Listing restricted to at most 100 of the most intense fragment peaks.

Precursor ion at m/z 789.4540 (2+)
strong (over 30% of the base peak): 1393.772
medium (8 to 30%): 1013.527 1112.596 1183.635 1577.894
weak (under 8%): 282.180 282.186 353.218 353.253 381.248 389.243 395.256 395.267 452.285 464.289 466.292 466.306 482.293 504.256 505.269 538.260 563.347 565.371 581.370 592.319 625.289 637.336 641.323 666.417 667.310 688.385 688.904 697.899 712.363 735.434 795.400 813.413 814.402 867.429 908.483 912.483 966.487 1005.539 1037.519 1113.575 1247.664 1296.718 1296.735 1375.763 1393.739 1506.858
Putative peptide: AIPLAVTVTAHDLQ[Deamidated]K (0.95)
Modified residues: deamidation on Q14 | Molecular formula: C71H120N18O22 | Precursor error: +7.0 ppm | Intensity explained: 81% | Cleavages seen: 11 of 14 | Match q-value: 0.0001 | Protein match: Penicillin-binding protein (D1632_10505, A0A3M7LD58) | Position in protein: 214-228 | Observed mass: 1576.893 Da | Order taken from the database: H11-D12, L13-K15
Explained peaks:
y3 +LQ[Deamidated]K 389.24
y5 +HD 641.32
y6 +A 712.36
y7 +T 813.41
y8 +V 912.48
y9 +T 1013.53
y10 +V 1112.60
y11 +A 1183.64
y11^2+ 592.32
y12 +L 1296.72
y13 +P 1393.77
y14 +I 1506.86
b3 +AIP 282.18
b4 +L 395.27
b5 +A 466.31
b6 +V 565.37
b7 +T 666.42
y7-H2O 795.40
y13-H2O 1375.76
y13-H2O^2+ 688.39
prec 1577.89
internal PLAV 381.25
internal PLAVTV 581.37

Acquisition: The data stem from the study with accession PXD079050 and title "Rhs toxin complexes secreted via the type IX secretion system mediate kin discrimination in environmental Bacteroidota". This one is from Chryseobacterium nematophagum. Sample conditions: material: culture supernatant (secreted proteins); time: overnight culture; extract: TCA precipitation. Proteolysis was carried out with trypsin. Measured on timsTOF HT.